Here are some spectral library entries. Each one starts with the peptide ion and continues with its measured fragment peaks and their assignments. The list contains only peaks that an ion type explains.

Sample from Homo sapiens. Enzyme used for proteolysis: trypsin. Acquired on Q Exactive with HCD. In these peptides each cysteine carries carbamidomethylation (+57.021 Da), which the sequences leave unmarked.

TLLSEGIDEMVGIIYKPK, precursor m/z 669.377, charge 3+
peak_mz=187.1461; height=1000; id=a2 / peak_mz=215.1415; height=430; id=b2 / peak_mz=818.5225; height=280; id=y7 / peak_mz=244.1687; height=225; id=y2 / peak_mz=1292.7030; height=180; id=y11 /
peak_mz=896.4999; height=122; id=y16++ / peak_mz=648.4179; height=118; id=y5 / peak_mz=917.5841; height=117; id=y8 / peak_mz=839.9477; height=115; id=y15++ / peak_mz=1048.6426; height=98; id=y9 /
peak_mz=535.3286; height=88; id=y4 / peak_mz=201.1257; height=82; id=int(LS) / peak_mz=274.1067; height=78; id=int(SEG) / peak_mz=387.1938; height=72; id=int(LSEG) / peak_mz=292.1696; height=69; id=int(YK) /
peak_mz=731.8996; height=60; id=y13++ / peak_mz=1177.6576; height=58; id=y10 / peak_mz=372.2667; height=58; id=y3 / peak_mz=829.4385; height=55; id=b8 / peak_mz=796.4126; height=51; id=y14++ /
peak_mz=1462.8287; height=43; id=y13 / peak_mz=245.0798; height=38; id=int(DE) / peak_mz=217.0848; height=36; id=int(SE) / peak_mz=761.4819; height=35; id=y6 / peak_mz=183.1144; height=32; id=int(LS-H2O) /
peak_mz=646.8470; height=32; id=y11++ / peak_mz=157.0998; height=31; id=int(VG) / peak_mz=226.1583; height=31; id=y2-H2O / peak_mz=940.4686; height=28; id=b9-H2O
Confidence: 0.99

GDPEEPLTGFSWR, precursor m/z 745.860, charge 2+
peak_mz=963.5171; height=1000; id=y8 / peak_mz=1092.5686; height=182; id=y9 / peak_mz=175.1217; height=181; id=y1 / peak_mz=659.8285; height=145; id=y11++ / peak_mz=528.1970; height=141; id=b5 /
peak_mz=753.3674; height=136; id=y6 / peak_mz=652.3284; height=127; id=y5 / peak_mz=1221.5925; height=88; id=y10 / peak_mz=120.0817; height=68; id=Imm-F
Confidence: 0.99

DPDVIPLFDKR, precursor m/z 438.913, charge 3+
peak_mz=120.0823; height=1000; id=Imm-F / peak_mz=388.2315; height=349; id=y6++ / peak_mz=775.4366; height=287; id=y6 / peak_mz=185.0950; height=268; id=a2 / peak_mz=303.2185; height=218; id=y2 /
peak_mz=175.1199; height=186; id=y1 / peak_mz=213.0892; height=186; id=b2 / peak_mz=565.3192; height=173; id=y4 / peak_mz=444.7646; height=134; id=y7++ / peak_mz=400.5666; height=124; id=y10+++ /
peak_mz=283.1625; height=106; id=y4++
Confidence: 0.98